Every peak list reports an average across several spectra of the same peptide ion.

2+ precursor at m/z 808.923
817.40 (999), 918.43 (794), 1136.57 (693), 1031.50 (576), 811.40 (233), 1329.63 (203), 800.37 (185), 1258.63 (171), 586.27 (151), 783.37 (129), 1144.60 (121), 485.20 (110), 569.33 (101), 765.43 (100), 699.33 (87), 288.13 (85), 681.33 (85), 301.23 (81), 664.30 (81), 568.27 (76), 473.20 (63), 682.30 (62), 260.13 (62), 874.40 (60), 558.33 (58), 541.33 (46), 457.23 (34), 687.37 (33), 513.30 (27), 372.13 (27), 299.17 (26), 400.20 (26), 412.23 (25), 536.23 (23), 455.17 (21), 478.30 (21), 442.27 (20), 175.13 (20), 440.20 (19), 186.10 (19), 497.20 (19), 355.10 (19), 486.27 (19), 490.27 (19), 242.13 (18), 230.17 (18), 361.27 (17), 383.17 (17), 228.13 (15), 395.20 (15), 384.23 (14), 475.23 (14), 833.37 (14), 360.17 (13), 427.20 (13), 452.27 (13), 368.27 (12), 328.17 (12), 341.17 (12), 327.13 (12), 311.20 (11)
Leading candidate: TWANLLTPSGSQSVR, 0.99
Modifications: none; Elemental formula: C70H113N21O23; Backbone bonds with an ion: 7 of 14; Organism: Rattus norvegicus; Residues the ladder does not order: T1-W2, P8-V14
Fragment ions:
817.40 (999) y8, 918.43 (794) y9, 1136.57 (693) ?, 1031.50 (576) y10, 811.40 (233) ?, 1329.63 (203) y13, 800.37 (185) ?, 1258.63 (171) y12, 586.27 (151) b5, 783.37 (129) b7-17, 1144.60 (121) y11, 485.20 (110) ?, 569.33 (101) b5-17, 765.43 (100) ?, 699.33 (87) b6, 288.13 (85) b2, 681.33 (85) b6-18, 301.23 (81) ?, 664.30 (81) ?, 568.27 (76) b5-18, 473.20 (63) b4, 682.30 (62) ?, 260.13 (62) a2, 874.40 (60) ?, 558.33 (58) ?, 541.33 (46) ?, 457.23 (34) ?, 687.37 (33) ?, 513.30 (27) ?, 372.13 (27) ?, 299.17 (26) ?, 400.20 (26) y8-18^2, 412.23 (25) ?, 536.23 (23) ?, 455.17 (21) b4-18, 478.30 (21) ?, 442.27 (20) ?, 175.13 (20) y1, 440.20 (19) ?, 186.10 (19) ?, 497.20 (19) ?, 355.10 (19) ?, 486.27 (19) ?, 490.27 (19) ?, 242.13 (18) ?, 230.17 (18) ?, 361.27 (17) ?, 383.17 (17) ?, 228.13 (15) ?, 395.20 (15) ?, 384.23 (14) ?, 475.23 (14) ?, 833.37 (14) ?, 360.17 (13) ?, 427.20 (13) ?, 452.27 (13) ?, 368.27 (12) ?, 328.17 (12) ?, 341.17 (12) b3-18, 327.13 (12) ?, 311.20 (11) ?

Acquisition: Organism of origin: Rattus norvegicus. Peptides were fragmented with CID. Expect fragment mass errors of up to 0.5 m/z.